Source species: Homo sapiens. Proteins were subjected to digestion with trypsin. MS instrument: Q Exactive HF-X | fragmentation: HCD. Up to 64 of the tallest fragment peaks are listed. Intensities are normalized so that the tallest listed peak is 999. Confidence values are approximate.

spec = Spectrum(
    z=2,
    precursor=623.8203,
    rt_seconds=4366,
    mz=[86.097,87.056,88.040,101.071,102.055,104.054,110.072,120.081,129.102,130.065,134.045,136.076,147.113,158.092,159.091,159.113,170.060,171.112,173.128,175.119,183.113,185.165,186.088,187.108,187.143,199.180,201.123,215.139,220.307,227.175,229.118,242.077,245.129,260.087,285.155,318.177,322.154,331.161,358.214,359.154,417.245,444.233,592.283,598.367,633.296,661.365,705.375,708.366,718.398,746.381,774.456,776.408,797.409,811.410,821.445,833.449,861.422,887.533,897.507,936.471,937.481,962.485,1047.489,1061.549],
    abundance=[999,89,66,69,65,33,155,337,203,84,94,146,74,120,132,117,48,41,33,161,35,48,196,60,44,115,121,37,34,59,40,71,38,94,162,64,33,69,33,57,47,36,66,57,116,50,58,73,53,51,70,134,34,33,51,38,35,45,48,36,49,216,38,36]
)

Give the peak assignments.
imm. L/I 86.097, a1 87.056, a2 158.092, imm. W 159.091, y1 175.119, b2 186.088, b3 285.155, y5 592.283, y6 705.375, y7 776.408, y8 962.485, y9 1061.549

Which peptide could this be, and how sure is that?
NAVWALSNLCR (99%)

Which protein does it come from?
Importin subunit alpha-5 (KPNA1, P52294), residues 231 to 241; the same sequence is also encoded elsewhere (other genes: 2).